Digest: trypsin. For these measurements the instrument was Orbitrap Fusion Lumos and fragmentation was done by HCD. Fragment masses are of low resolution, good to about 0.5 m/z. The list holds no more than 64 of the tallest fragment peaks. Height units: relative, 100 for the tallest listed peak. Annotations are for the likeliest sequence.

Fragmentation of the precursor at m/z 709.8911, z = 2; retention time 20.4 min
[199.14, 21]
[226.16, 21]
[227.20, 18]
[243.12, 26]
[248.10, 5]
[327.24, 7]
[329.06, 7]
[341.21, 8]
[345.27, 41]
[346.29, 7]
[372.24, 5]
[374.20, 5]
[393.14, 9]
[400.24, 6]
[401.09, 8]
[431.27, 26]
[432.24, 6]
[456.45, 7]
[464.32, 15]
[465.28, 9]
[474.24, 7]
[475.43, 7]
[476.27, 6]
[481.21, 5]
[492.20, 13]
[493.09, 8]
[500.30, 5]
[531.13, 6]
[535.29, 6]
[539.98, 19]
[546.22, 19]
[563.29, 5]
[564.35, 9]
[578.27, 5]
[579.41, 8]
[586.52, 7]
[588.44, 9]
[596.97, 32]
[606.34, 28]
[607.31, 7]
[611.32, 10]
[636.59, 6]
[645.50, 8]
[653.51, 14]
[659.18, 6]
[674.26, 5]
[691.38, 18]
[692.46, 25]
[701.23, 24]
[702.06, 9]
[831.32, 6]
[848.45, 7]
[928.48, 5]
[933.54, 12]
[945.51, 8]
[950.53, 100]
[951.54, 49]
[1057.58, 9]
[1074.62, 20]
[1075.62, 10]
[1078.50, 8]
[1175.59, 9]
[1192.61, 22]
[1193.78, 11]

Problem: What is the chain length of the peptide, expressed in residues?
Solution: Peptide length = 12 residues.

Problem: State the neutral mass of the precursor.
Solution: Using (m/z − 1.00728) × 2, the mass is 1417.768 Da.

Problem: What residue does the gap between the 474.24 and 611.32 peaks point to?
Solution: Measured gap 137.08 versus residue mass 137.06: a match to histidine (H).

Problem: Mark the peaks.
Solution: 248.10 (y2) | 345.27 (y3) | 474.24 (y4) | 611.32 (y5) | 950.53 (y8) | 1078.50 (y9) | 539.98 (y9++) | 1192.61 (y10) | 596.97 (y10++) | 653.51 (y11++) | 227.20 (b2) | 341.21 (b3) | 945.51 (b8) | 1074.62 (b9) | 327.24 (y3-H2O) | 933.54 (y8-NH3) | 1175.59 (y10-NH3) | 928.48 (b8-NH3) | 1057.58 (b9-NH3) | 199.14 (a2) | 701.23 (prec-H2O++) | 951.54 (y8 M+1) | 1075.62 (b9 M+1) | 1193.78 (y10 M+1)

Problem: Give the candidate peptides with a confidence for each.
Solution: IINKPQNHEPTK
Chance of being right: 99%
Runners-up: none close